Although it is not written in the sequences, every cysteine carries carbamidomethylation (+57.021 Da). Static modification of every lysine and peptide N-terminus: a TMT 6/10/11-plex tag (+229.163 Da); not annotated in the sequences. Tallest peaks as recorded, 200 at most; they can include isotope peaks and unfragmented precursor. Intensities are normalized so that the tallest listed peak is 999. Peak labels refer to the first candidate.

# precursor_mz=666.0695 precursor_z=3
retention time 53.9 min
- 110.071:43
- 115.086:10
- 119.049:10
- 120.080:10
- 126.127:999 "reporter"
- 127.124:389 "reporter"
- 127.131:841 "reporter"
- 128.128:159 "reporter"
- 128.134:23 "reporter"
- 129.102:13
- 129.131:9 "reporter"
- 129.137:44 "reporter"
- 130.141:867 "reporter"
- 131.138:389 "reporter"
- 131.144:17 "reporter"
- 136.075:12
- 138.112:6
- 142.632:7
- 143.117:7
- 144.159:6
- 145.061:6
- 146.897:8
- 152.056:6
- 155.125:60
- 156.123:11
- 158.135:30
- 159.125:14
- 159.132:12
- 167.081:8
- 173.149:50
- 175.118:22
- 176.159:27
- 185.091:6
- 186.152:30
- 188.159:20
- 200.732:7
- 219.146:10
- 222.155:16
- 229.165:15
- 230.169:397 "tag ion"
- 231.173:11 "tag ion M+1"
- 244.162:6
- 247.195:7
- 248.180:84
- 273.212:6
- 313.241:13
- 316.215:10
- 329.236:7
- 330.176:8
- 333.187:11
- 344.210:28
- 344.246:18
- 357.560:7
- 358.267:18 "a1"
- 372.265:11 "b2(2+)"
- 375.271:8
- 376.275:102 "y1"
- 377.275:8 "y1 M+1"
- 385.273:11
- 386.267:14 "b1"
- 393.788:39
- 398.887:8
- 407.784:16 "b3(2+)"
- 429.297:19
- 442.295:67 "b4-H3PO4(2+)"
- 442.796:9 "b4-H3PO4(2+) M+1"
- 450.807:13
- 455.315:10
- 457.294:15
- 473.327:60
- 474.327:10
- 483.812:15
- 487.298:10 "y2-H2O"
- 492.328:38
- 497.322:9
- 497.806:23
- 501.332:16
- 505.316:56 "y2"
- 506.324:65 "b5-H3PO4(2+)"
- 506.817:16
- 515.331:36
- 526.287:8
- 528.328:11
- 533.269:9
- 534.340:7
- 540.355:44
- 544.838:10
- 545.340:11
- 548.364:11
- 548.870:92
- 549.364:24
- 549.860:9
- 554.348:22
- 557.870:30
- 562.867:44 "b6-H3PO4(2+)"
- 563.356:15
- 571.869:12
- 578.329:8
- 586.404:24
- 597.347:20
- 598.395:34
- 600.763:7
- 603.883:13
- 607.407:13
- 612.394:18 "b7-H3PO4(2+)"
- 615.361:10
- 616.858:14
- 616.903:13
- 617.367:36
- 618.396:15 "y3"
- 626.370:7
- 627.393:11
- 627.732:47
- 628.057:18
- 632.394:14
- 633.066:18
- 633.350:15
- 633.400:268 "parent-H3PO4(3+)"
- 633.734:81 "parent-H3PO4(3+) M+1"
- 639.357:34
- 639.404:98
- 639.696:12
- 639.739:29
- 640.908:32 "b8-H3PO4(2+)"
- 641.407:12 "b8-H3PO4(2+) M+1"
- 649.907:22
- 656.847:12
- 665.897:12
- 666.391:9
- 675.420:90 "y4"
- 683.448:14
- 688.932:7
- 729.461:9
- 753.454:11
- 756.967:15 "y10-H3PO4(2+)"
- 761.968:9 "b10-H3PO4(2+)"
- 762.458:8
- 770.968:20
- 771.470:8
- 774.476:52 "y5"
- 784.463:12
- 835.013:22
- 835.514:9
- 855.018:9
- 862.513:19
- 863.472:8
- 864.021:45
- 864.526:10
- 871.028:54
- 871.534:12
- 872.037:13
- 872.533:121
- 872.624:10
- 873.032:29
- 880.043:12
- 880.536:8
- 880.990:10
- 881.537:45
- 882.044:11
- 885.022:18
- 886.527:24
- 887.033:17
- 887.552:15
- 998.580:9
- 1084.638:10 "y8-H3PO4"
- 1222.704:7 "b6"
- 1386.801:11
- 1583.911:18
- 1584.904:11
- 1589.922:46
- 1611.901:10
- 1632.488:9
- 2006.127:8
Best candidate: RKAS[+79.9663]QLVGIEK
How sure: firm
Modifications: phosphorylation on S4
Calculated mass: 1995.1850 Da
Mass error: +0.8 ppm
Bonds covered: 8 of 10
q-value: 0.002
Source protein: Ubiquitin-conjugating enzyme E2 T (UBE2T, Q9NPD8)
Location: 181-191
Organism: Homo sapiens
Precursor neutral mass: 1995.187 Da

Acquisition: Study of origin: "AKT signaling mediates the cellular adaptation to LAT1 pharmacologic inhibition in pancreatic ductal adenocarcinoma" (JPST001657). Sample source (organism): Homo sapiens. Enzymatic digestion was performed using trypsin. Instrument: Q Exactive.